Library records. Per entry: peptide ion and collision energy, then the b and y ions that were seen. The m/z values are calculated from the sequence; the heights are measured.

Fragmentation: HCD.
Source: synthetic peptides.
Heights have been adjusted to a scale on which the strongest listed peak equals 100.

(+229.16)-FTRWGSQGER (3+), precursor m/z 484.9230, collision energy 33
175.119/100 [y1],
245.124/3 [y4^2],
288.640/3 [y5^2],
304.162/3 [y2],
317.151/1 [y6^2],
317.697/44 [b3^2],
361.183/27 [y3],
377.239/13 [b1],
410.191/3 [y7^2],
410.737/3 [b4^2],
439.248/5 [b5^2],
478.286/17 [b2],
482.764/15 [b6^2],
488.241/5 [y8^2],
489.242/24 [y4],
538.765/13 [y9^2],
546.793/15 [b7^2],
575.304/32 [b8^2],
576.274/21 [y5],
633.295/41 [y6],
634.387/1 [b3],
639.825/97 [b9^2],
819.374/23 [y7]

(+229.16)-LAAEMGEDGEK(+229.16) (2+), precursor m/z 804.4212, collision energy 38
343.254/78 [b1],
376.276/72 [y1],
414.291/73 [b2],
485.328/47 [b3],
505.318/7 [y2],
562.340/100 [y3],
614.371/63 [b4],
677.367/24 [y4],
745.412/18 [b5],
802.433/12 [b6],
806.409/8 [y5],
863.431/22 [y6],
931.476/12 [b7],
994.471/15 [y7],
1046.503/32 [b8],
1103.524/5 [b9],
1123.514/9 [y8],
1194.551/14 [y9],
1232.567/5 [b10],
1265.588/18 [y10]

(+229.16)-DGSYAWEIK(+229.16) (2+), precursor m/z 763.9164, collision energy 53
345.197/86 [b1],
376.276/29 [y1],
402.219/50 [b2],
489.251/100 [b3],
489.360/7 [y2],
618.402/2 [y3],
652.314/43 [b4],
723.351/20 [b5]

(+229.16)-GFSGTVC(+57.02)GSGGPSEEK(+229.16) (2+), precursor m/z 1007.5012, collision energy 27
287.192/36 [b1],
376.276/100 [y1],
434.260/50 [b2],
505.318/69 [y2],
521.292/41 [b3],
578.314/27 [b4],
618.790/2 [y10^2],
634.361/22 [y3],
679.361/77 [b5],
721.393/6 [y4],
778.430/68 [b6],
818.446/48 [y5],
864.409/2 [y15^2],
875.467/37 [y6],
932.489/52 [y7],
938.460/38 [b7],
995.482/19 [b8],
1019.521/23 [y8],
1076.542/48 [y9],
1082.514/29 [b9],
1139.535/20 [b10],
1196.557/29 [b11],
1236.573/61 [y10],
1335.641/20 [y11],
1380.641/8 [b13],
1436.689/8 [y12],
1493.710/17 [y13],
1509.684/16 [b14],
1580.742/16 [y14],
1638.727/18 [b15],
1727.811/5 [y15]

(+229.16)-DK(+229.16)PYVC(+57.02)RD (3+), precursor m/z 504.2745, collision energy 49
134.045/6 [y1],
290.146/16 [y2],
345.197/100 [b1],
351.731/99 [b2^2],
400.258/18 [b3^2],
450.177/11 [y3],
481.789/43 [b4^2],
531.323/6 [b5^2],
549.245/8 [y4],
583.813/7 [y7^2],
611.339/2 [b6^2],
702.455/1 [b2],
712.308/6 [y5],
809.361/16 [y6],
962.571/1 [b4]

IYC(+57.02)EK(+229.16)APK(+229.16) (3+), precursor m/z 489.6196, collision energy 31
237.168/7 [y2^2],
277.155/11 [b2],
376.276/13 [y1],
437.185/3 [b3],
451.315/21 [y4^2],
462.247/3 [b5^2],
473.328/83 [y2],
497.765/1 [b6^2],
515.837/29 [y5^2],
544.366/16 [y3],
595.852/100 [y6^2],
677.384/35 [y7^2]

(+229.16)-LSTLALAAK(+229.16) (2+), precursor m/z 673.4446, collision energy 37
343.254/65 [b1],
376.276/59 [y1],
430.286/37 [b2],
447.313/61 [y2],
518.350/76 [y3],
531.334/54 [b3],
631.434/57 [y4],
644.418/66 [b4],
702.471/65 [y5],
715.455/100 [b5],
815.555/26 [y6],
828.539/64 [b6],
899.576/49 [b7],
916.603/23 [y7],
970.613/22 [b8],
1003.635/57 [y8]

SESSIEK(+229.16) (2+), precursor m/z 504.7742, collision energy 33
217.082/23 [b2],
304.114/5 [b3],
376.276/20 [y1],
391.146/2 [b4],
396.737/1 [y5^2],
505.318/100 [y2],
618.402/14 [y3],
705.434/13 [y4],
792.466/16 [y5]

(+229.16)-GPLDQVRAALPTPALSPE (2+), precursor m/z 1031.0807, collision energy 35
148.060/3 [y1],
245.113/100 [y2],
287.192/18 [b1],
332.145/25 [y3],
384.244/2 [b2],
497.328/5 [b3],
569.333/8 [b9^2],
612.355/42 [b4],
613.319/9 [y6],
625.875/17 [b10^2],
674.401/6 [b11^2],
724.925/21 [b12^2],
740.414/5 [b5],
773.451/7 [b13^2],
808.970/61 [b14^2],
811.420/2 [y8],
839.482/4 [b6],
865.512/38 [b15^2],
909.028/33 [b16^2],
957.554/1 [b17^2],
995.584/2 [b7],
1066.621/1 [b8],
1137.658/3 [b9],
1250.742/8 [b10],
1321.747/1 [y13],
1448.842/3 [b12],
1449.806/6 [y14],
1616.932/1 [b14]

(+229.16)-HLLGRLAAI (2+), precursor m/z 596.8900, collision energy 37
132.102/28 [y1],
203.139/22 [y2],
325.713/6 [b4^2],
367.229/94 [b1],
403.764/71 [b5^2],
480.313/52 [b2],
495.824/45 [b7^2],
531.343/28 [b8^2],
593.397/31 [b3],
600.383/46 [y6],
650.419/14 [b4],
713.467/82 [y7],
826.551/100 [y8]

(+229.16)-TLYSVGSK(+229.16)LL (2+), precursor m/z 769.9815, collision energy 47
331.218/100 [b1],
444.302/63 [b2],
602.444/8 [y3],
607.365/43 [b3],
647.892/1 [b8^2],
689.476/7 [y4],
694.397/38 [b4],
746.497/15 [y5],
793.466/8 [b5],
845.566/5 [y6],
850.487/9 [b6],
932.598/6 [y7],
937.519/4 [b7],
1095.661/2 [y8]